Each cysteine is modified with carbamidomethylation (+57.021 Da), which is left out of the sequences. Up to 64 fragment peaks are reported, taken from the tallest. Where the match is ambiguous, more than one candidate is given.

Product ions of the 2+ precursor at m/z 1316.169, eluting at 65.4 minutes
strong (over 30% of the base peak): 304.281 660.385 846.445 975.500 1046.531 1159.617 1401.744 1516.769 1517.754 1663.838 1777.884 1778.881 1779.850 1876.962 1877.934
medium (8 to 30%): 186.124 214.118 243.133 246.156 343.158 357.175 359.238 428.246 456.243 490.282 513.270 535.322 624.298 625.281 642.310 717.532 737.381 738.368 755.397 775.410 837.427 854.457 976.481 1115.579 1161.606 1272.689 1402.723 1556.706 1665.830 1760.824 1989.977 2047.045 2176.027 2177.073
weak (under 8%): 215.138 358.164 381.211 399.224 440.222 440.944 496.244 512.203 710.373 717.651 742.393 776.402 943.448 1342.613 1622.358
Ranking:
* IENVEGLVNFDEILAEADGIMIAR 0.99
Modifications: none
Elemental formula: C115H187N29O39S
Explained intensity: 71%
Bond coverage: 20 of 23
Measured neutral mass: 2630.323 Da
Order not fixed by the main ion series: I1-E2, G19-I20, A23-R24
Annotation: 186.124 -> internal-NV-CO, 214.118 -> internal-NV, 215.138 -> a2, 243.133 -> b2, 246.156 -> y2, 357.175 -> b3, 358.164 -> internal-DEI, 359.238 -> y3, 399.224 -> internal-VEGL, 456.243 -> b4, 490.282 -> y4, 624.298 -> b6-H2O, 625.281 -> b6-NH3, 642.310 -> b6, 660.385 -> y6, 737.381 -> b7-H2O, 738.368 -> b7-NH3, 755.397 -> b7, 775.410 -> y7, 837.427 -> b8-NH3, 846.445 -> y8, 854.457 -> b8, 975.500 -> y9, 1046.531 -> y10, 1115.579 -> b10, 1159.617 -> y11, 1272.689 -> y12, 1342.613 -> b12-NH3, 1401.744 -> y13, 1516.769 -> y14, 1663.838 -> y15, 1760.824 -> y16-NH3, 1777.884 -> y16, 1778.881 -> y16 13C, 1876.962 -> y17, 2047.045 -> y19

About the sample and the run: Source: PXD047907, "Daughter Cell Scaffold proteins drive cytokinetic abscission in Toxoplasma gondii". The analysed material came from Toxoplasma gondii GT1. Conditions of this sample: material: tachyzoites. Proteins were cut into peptides with trypsin. Run on Q Exactive.